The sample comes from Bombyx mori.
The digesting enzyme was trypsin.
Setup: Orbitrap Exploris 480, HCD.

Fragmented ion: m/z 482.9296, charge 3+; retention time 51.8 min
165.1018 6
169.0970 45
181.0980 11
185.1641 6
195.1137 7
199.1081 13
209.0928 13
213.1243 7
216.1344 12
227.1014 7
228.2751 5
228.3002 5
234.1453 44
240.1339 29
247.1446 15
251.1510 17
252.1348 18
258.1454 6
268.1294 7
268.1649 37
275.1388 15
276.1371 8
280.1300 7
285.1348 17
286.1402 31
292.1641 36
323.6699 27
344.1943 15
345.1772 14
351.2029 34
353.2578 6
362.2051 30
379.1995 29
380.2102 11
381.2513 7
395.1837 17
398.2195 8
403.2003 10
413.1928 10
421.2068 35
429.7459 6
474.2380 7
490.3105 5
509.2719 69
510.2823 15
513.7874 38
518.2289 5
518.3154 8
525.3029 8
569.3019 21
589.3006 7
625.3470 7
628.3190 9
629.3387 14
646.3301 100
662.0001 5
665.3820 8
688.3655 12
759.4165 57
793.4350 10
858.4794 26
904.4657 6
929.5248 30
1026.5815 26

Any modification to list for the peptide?
Negative.

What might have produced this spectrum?
YKEPAVIHFQSK, 99%

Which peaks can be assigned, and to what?
646.33 y5; 509.27 y4; 759.42 y6; 169.10 int(PA); 234.15 y2; 513.79 y9++; 268.16 int(PAV); 292.16 b2; 421.21 b3; 929.52 y8; 362.21 y3; 240.13 int(KE-H2O); 323.67 y5++; 858.48 y7; 1026.58 y9; 569.30 y10-H2O++; 251.15 int(IH); 285.13 int(HF); 344.19 y3-H2O; 275.14 b2-NH3; 345.18 y3-NH3; 209.09 int(EP-H2O); 199.11 int(EP-CO); 688.37 b6; 216.13 y2-H2O; 380.21 y6++; 413.19 int(HFQ); 403.20 b3-H2O; 628.32 y5-H2O; 398.22 int(IHF); 665.38 int(PAVIHF); 276.14 int(FQ); 227.10 int(EP); 381.25 int(PAVI); 589.30 b5; 429.75 y7++; 258.15 int(KE)